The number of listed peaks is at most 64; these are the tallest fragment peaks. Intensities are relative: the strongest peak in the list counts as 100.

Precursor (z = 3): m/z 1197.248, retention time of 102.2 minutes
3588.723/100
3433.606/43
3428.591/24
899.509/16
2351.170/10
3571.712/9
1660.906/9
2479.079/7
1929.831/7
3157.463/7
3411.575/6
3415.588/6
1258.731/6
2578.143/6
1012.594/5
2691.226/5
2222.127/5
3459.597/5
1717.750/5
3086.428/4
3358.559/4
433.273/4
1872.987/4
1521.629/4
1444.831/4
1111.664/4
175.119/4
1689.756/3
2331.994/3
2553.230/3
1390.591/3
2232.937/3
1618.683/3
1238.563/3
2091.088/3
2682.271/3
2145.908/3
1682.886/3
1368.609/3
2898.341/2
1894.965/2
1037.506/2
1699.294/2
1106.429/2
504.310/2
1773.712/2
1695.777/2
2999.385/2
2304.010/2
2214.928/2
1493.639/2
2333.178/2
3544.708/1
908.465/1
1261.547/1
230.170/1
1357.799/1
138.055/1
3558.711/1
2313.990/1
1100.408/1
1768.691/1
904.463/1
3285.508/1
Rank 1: (+304.21)-QASTSEESDEMPVPDSESVFVIPGSALLWR + a sodium ion in place of a proton (+21.982 Da) (site open)
ID confidence: 0.90
Other candidates: none
Measured neutral mass: 3588.722 Da
Peak identities: 175.119 -> y1 +R, 899.509 -> y8, 1012.594 -> y9 +I, 1111.664 -> y10 +V, 1258.731 -> y11 +F, 1357.799 -> y12 +V, 1444.831 -> y13 +S, 1660.906 -> y15 +SE, 1872.987 -> y17 +PD, 2553.230 -> y23, 2682.271 -> y24 +E, 2898.341 -> y26 +SE, 2999.385 -> y27 +T, 3086.428 -> y28 +S, 3157.463 -> y29 +A, 433.273 -> b1 +(+304.21)-Q, 504.310 -> b2 +A, 908.465 -> b6, 1037.506 -> b7 +E, 1261.547 -> b9 +SD(+21.98), 1390.591 -> b10 +E, 1521.629 -> b11 +M, 1618.683 -> b12 +P, 1717.750 -> b13 +V, 1929.831 -> b15 +PD, 2145.908 -> b17 +SE, 2232.937 -> b18 +S, 2331.994 -> b19 +V, 2479.079 -> b20 +F, 2578.143 -> b21 +V, 2691.226 -> b22 +I, 2214.928 -> b18-H2O, 2313.990 -> b19-H2O, 1493.639 -> a11, 1689.756 -> a13, 2304.010 -> a19

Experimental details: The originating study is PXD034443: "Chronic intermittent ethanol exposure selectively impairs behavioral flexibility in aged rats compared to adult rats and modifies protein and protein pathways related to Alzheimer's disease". The material is from Rattus norvegicus. Sample details: material: hippocampus; time: young adult (8 weeks old at start); tmt mix: ethanol gavage and water gavage rats; fraction: 23. enzyme=trypsin. MS instrument: Q Exactive HF.